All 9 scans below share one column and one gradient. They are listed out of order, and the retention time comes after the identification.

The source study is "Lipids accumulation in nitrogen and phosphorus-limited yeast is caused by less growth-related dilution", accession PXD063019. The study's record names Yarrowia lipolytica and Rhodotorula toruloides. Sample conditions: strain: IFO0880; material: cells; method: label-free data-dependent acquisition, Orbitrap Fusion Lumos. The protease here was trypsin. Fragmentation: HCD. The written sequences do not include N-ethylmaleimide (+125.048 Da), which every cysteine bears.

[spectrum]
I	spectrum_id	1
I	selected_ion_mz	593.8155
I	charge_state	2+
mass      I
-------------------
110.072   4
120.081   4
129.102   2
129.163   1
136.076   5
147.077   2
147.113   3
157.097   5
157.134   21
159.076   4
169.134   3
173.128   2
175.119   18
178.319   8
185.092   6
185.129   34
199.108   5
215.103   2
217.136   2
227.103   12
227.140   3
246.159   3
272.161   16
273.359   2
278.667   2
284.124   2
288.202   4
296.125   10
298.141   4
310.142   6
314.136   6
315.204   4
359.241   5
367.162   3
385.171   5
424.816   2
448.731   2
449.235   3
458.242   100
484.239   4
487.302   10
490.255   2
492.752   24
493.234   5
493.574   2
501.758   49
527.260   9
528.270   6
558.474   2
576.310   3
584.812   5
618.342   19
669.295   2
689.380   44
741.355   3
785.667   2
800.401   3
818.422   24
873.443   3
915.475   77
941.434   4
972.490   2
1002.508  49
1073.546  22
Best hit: IASPEAMQAIR
P(correct): 0.99
Labelled peaks: y1 175.12, y2 288.20, y3 359.24, y4 487.30, y5 618.34, y6 689.38, y7 818.42, y8 915.48, y8^2 458.24, y9 1002.51, y9^2 501.76, y10 1073.55, b2 185.13, b3 272.16, y8-H2O^2 449.24, y9-H2O^2 492.75, y10-H2O^2 528.27, a2 157.13, precursor-H2O^2 584.81, int(SP-CO) 157.10, int(AS) 159.08, int(SP) 185.09, int(PE-CO) 199.11, int(PE) 227.10, int(SPE-H2O) 296.13, int(PEA) 298.14, int(SPE) 314.14, int(ASPE) 385.17
RT: 44.7 min

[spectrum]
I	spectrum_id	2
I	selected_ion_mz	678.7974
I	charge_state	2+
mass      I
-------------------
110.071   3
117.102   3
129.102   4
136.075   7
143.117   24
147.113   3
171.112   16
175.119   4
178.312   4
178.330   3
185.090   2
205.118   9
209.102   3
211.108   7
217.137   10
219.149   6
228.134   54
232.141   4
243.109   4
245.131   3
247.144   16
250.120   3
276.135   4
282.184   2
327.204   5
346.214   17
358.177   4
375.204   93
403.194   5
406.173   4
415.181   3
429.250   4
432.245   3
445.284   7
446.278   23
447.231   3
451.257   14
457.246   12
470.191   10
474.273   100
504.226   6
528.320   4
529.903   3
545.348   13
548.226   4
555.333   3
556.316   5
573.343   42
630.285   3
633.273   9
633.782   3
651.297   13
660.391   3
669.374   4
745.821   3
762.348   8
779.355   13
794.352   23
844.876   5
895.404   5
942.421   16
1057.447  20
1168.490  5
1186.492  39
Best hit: AVEDYQFTCR
P(correct): 0.99
Labelled peaks: y1 175.12, y3 504.23, y4 651.30, y5 779.36, y6 942.42, y7 1057.45, y8 1186.49, b2 171.11, b4 415.18, y8-H2O 1168.49, a2 143.12, imm. Y 136.08
RT: 52.9 min

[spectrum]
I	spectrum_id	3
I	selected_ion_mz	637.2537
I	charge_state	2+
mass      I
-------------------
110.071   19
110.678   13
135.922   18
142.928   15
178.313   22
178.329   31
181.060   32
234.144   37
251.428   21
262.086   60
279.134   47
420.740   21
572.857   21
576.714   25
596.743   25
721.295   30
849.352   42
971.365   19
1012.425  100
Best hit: NM[Oxidation]YQCQMSK
P(correct): 0.99
Labelled peaks: y2 234.14, y5 721.30, y6 849.35, y7 1012.43, b2 262.09
RT: 30.8 min

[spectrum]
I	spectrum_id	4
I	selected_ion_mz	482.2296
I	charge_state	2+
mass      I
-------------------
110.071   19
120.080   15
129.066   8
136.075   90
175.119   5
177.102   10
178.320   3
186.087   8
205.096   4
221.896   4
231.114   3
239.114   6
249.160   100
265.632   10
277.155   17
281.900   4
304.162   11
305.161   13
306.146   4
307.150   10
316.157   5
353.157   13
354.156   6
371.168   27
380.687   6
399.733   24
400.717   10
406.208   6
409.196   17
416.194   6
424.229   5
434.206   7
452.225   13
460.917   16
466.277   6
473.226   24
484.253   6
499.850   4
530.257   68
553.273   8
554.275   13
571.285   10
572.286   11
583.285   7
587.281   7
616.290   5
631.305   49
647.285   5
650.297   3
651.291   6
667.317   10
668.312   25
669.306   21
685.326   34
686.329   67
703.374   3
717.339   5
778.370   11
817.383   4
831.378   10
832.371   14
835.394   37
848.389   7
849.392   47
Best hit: GAGFTPEER
P(correct): 0.99
Labelled peaks: y1 175.12, y2 304.16, y4 530.26, y4^2 265.63, y5 631.31, y5^2 316.16, y6 778.37, y7 835.39, b2 129.07, b3 186.09, b5 434.21, y5-H2O^2 307.15, y6-H2O^2 380.69, y7-H2O 817.38, y7-H2O^2 409.20, b5-H2O 416.19, a5 406.21, precursor-H2O^2 473.23, int(GFT) 306.15, imm. F 120.08
RT: 25.5 min

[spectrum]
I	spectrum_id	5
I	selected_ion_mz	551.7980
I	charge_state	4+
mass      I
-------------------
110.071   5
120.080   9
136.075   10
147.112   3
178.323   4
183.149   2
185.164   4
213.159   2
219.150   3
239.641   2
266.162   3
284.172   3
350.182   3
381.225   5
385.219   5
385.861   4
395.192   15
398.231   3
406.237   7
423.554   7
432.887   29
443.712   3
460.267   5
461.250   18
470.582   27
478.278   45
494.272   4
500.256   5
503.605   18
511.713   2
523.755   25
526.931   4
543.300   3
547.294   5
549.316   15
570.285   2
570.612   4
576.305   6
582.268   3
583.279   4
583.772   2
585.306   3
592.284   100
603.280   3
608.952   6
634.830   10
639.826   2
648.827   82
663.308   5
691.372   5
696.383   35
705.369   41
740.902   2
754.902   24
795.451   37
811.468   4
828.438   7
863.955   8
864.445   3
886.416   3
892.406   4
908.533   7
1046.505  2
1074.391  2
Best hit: LRDEGGRFDHLIVFAPPHK
P(correct): 0.99
Labelled peaks: y1 147.11, y2 284.17, y3 381.23, y4 478.28, y4^2 239.64, y5 549.32, y6 696.38, y7 795.45, y7^2 398.23, y8 908.53, b3 385.22, b9 1046.51, b9^2 523.76, b10^2 592.28, b10^3 395.19, b11^2 648.83, b11^3 432.89, b12^2 705.37, b12^3 470.58, b13^2 754.90, b13^3 503.61, b14^2 828.44, b15^2 863.96, b15^3 576.31, y2-H2O 266.16, y4-H2O 460.27, y4-NH3 461.25, b10-H2O^2 583.28, b10-NH3^2 583.77, b11-H2O^2 639.83, precursor-H2O^4 547.29, int(IV-CO) 185.16, int(IV) 213.16, imm. H 110.07, imm. F 120.08
RT: 55.3 min

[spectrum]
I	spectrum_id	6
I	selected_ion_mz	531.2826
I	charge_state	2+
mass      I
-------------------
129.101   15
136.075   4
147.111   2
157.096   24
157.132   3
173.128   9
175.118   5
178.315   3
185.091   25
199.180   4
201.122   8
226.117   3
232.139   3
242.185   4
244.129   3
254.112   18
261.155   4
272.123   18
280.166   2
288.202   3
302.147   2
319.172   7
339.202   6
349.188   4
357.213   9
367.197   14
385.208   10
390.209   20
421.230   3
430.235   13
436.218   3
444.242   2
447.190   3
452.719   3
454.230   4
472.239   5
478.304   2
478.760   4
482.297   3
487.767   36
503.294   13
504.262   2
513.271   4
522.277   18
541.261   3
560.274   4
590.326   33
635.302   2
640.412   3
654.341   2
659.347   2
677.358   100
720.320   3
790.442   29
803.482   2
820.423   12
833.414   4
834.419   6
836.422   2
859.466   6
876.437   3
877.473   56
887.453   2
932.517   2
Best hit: SPSLSSLASGR
P(correct): 0.99
Labelled peaks: y1 175.12, y2 232.14, y3 319.17, y4 390.21, y5 503.29, y6 590.33, y7 677.36, y8 790.44, y9 877.47, y10^2 487.77, b2 185.09, b3 272.12, b4 385.21, b5 472.24, b10 887.45, y3-NH3 302.15, y7-H2O 659.35, y9-H2O 859.47, y9-H2O^2 430.24, y10-H2O^2 478.76, b3-H2O 254.11, b4-H2O 367.20, b5-H2O 454.23, b6-H2O 541.26, b7-H2O 654.34, a2 157.10, a3 244.13, a4 357.21, a5 444.24, precursor-H2O^2 522.28, int(SL-CO) 173.13, int(SL) 201.12
RT: 42.8 min

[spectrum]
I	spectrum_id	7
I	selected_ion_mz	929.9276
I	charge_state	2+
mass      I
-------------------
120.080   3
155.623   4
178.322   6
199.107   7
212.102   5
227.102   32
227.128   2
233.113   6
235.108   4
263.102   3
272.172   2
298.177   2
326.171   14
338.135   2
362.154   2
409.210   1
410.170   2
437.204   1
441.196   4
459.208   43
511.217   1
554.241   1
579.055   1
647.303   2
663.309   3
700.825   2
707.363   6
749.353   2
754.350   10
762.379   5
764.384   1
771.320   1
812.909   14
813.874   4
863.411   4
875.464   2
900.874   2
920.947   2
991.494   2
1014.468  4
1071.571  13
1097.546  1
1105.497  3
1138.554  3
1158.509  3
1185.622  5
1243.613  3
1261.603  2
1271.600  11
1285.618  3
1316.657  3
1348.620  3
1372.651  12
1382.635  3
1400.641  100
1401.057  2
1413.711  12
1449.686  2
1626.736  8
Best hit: DFFTSRPYGSLEPEVD
P(correct): 0.99
Labelled peaks: y2 233.11, y3 362.15, y4 459.21, y10 1105.50, y11 1261.60, y12 1348.62, y13 1449.69, b2 263.10, b3 410.17, b4 511.22, b6 754.35, b8 1014.47, b10 1158.51, b11 1271.60, b12 1400.64, b12^2 700.83, b13^2 749.35, b14 1626.74, b14^2 813.87, b15^2 863.41, y4-H2O 441.20, b12-H2O 1382.64, a2 235.11, a11 1243.61, a12 1372.65, int(EP-CO) 199.11, int(EP) 227.10, int(PEV) 326.17, int(PYGSLE) 647.30, imm. F 120.08
RT: 74.5 min

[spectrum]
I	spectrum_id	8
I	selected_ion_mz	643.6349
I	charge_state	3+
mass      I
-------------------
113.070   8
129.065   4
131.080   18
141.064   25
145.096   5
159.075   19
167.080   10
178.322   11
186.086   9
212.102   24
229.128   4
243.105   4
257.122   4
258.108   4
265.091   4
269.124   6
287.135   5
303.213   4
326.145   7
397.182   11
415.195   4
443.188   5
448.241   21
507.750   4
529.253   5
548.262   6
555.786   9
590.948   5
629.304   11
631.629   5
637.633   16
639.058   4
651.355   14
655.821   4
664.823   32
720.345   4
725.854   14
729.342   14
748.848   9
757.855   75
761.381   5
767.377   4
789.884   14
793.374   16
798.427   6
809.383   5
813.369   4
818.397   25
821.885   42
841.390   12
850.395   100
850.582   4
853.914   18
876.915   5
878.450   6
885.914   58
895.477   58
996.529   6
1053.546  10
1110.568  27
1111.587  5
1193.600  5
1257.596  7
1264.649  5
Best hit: GTAGGAGEAM[Oxidation]GGTPFSNFRK
P(correct): 0.99
Labelled peaks: y2 303.21, y5 651.36, y6 798.43, y7 895.48, y7^2 448.24, y8 996.53, y9 1053.55, y10 1110.57, y10^2 555.79, y11 1257.60, y11^2 629.30, y12^2 664.82, y13^2 729.34, y14^2 757.86, y15^2 793.37, y16^2 821.89, y17^2 850.40, y18^2 885.91, y18^3 590.95, b2 159.08, b4 287.14, b6 415.20, y7-NH3 878.45, y11-CH4SO 1193.60, y12-CH4SO 1264.65, y12-H2O^2 655.82, y13-H2O^2 720.35, y14-CH4SO^2 725.85, y14-H2O^2 748.85, y16-CH4SO^2 789.88, y16-NH3^2 813.37, y17-CH4SO^2 818.40, y17-H2O^2 841.39, y18-CH4SO^2 853.91, y18-H2O^2 876.92, b2-H2O 141.06, b3-H2O 212.10, b4-H2O 269.12, b5-H2O 326.15, b6-H2O 397.18, a2 131.08, precursor-H2O^3 637.63, int(AG) 129.07, int(AGG) 186.09, int(AGGA) 257.12, int(AGE) 258.11
RT: 40.3 min

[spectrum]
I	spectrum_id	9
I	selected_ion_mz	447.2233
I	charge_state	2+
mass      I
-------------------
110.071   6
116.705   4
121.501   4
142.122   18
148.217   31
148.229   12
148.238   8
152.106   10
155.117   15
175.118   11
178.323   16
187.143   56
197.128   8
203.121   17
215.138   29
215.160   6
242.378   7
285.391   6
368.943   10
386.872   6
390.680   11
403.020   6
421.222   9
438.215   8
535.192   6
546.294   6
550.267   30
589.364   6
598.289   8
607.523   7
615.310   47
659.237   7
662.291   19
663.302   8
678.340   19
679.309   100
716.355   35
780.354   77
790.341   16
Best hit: LTEEM[Oxidation]VR
P(correct): 0.98
Labelled peaks: y1 175.12, y3 421.22, y4 550.27, y5 679.31, y6 780.35, y6^2 390.68, b2 215.14, y5-CH4SO 615.31, y6-CH4SO 716.36, b2-H2O 197.13, a2 187.14, precursor-H2O^2 438.22
RT: 19.1 min